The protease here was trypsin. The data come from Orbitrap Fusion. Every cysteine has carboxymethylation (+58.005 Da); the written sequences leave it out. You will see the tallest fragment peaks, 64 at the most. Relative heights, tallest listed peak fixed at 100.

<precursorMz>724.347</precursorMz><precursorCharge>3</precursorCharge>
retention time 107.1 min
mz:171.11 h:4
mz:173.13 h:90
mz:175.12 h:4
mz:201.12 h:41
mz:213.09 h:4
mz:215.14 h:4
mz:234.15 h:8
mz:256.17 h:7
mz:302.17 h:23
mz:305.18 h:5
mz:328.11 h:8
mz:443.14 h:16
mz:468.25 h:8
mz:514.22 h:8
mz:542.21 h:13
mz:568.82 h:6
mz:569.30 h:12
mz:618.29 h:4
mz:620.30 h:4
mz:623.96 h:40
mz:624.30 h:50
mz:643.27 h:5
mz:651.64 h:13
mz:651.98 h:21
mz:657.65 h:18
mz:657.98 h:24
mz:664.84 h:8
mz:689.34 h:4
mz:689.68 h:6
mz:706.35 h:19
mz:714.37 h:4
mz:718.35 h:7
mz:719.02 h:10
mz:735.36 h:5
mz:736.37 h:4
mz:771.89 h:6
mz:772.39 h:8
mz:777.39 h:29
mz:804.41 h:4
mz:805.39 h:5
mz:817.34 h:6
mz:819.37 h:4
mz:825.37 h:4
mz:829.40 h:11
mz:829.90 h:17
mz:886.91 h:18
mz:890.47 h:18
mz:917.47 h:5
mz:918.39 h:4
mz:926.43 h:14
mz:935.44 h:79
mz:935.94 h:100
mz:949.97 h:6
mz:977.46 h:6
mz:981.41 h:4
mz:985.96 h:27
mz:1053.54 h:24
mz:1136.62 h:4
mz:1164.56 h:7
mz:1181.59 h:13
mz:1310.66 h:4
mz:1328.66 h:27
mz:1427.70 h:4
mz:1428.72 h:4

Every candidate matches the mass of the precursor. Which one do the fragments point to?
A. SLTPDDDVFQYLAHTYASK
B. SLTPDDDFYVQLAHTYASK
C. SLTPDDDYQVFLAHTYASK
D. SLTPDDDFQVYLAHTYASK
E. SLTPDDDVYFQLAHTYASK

A fits best. Matched b and y ions by option: 19 for A, 15 for B, 17 for C, 16 for D and 17 for E.

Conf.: near certain
Fragment matches:
ion	m/z
a2	173.13
b2	201.12
internal PD	213.09
internal LT	215.14
y2	234.15
b3	302.17
y3	305.18
internal PDD	328.11
internal PDDD	443.14
y4	468.25
internal PDDDV	542.21
y5	569.30
y16^3	623.96
y16^3 13C	624.30
y17^3	657.65
y17^3 13C	657.98
y11^2	664.84
y6	706.35
y12^2	714.37
parent-H2O^3	718.35
y13^2	771.89
y13^2 13C	772.39
y7	777.39
b8-H2O	825.37
y14^2	829.40
y14^2 13C	829.90
y15^2	886.91
y8	890.47
y16-H2O^2	926.43
y16^2	935.44
y16^2 13C	935.94
y17^2	985.96
y9	1053.54
y10-NH3	1164.56
y10	1181.59
y11-H2O	1310.66
y11	1328.66